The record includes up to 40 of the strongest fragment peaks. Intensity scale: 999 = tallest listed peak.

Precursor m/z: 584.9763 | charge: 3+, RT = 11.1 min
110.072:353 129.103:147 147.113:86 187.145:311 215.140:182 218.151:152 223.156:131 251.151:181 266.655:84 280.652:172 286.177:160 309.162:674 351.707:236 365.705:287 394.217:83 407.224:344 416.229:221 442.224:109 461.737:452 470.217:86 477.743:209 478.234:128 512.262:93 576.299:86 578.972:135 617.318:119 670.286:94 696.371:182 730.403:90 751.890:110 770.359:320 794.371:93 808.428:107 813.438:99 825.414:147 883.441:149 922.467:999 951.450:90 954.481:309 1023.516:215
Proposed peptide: HLATHGLTPETYREK (confidence 99%)
PTMs: none
Formula: C77H121N23O24
Calculated monoisotopic mass: 1751.8955 Da
Mass error: +6.6 ppm
Explained intensity: 73%
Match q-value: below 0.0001
Protein match: Transcriptional regulator, putative (DVU_3084, Q726M2)
Species: Nitratidesulfovibrio vulgaris
Observed mass: 1751.907 Da
Matched peaks:
147.113 → y1
696.371 → y5
825.414 → y6
922.467 → y7
461.737 → y7 2+
1023.516 → y8
512.262 → y8 2+
751.890 → y13 2+
808.428 → y14 2+
251.151 → b2
280.652 → b5 2+
617.318 → b6
309.162 → b6 2+
730.403 → b7
365.705 → b7 2+
416.229 → b8 2+
129.103 → y1-H2O
813.438 → b8-H2O
407.224 → b8-H2O 2+
223.156 → a2
578.972 → precursor-H2O 3+
187.145 → int. LT-CO
215.140 → int. LT
286.177 → int. LAT
110.072 → immonium H

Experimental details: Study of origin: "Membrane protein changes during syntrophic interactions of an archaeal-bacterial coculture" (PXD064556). The study covers Nitratidesulfovibrio vulgaris str. Hildenborough and Methanococcus maripaludis S2. Experimental condition: material: whole cells; medium: CCMA medium, anaerobic, 37 °C; time: stationary phase. The protease here was trypsin. Instrument and fragmentation method: Orbitrap Exploris 480, HCD.